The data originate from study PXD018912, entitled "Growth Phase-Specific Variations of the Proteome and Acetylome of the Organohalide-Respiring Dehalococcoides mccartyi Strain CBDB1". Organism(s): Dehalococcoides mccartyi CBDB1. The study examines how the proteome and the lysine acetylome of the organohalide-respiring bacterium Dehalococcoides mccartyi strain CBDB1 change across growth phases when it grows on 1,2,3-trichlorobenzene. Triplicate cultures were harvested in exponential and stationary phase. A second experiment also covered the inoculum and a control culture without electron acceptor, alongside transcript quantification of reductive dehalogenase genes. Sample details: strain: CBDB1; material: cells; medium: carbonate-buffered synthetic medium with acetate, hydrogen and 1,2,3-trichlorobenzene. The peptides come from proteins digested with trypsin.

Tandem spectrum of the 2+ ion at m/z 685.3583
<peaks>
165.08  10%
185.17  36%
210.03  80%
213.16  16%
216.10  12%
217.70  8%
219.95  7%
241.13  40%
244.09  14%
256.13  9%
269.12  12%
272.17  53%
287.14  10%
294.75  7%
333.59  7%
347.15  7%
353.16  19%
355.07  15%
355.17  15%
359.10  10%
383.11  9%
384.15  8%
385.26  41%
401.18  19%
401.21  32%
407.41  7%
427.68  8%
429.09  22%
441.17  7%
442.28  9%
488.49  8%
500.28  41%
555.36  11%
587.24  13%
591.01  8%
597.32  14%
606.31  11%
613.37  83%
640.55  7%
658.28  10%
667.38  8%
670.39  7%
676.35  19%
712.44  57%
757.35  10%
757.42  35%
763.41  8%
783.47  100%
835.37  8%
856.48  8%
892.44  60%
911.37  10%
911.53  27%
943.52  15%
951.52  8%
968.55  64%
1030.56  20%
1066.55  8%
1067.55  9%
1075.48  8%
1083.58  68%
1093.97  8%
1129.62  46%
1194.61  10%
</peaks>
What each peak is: 272.17 y2, 385.26 y3, 500.28 y4, 613.37 y5, 712.44 y6, 783.47 y7, 911.53 y8, 968.55 y9, 1083.58 y10, 606.31 y11++, 287.14 b3, 587.24 b6, 658.28 b7, 757.35 b8, 951.52 y9-NH3, 1066.55 y10-NH3, 1194.61 y11-NH3, 597.32 y11-H2O++, 269.12 b3-H2O, 384.15 b4-H2O, 441.17 b5-H2O, 676.35 precursor-H2O++, 185.17 int. VL-CO, 213.16 int. VL, 216.10 int. SQ, 244.09 int. QD, 1067.55 y10-NH3 isotope
Potential peptides:
1. ASQDGQAVLDLPR | very strong, 99%
Modifications: none | Calculated mass: 1368.6997 Da | Bond coverage: 10 of 12 | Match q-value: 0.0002 | Species: Dehalococcoides mccartyi | Neutral mass: 1368.702 Da | Order not shown by the fragments: A1-S2, P12-R13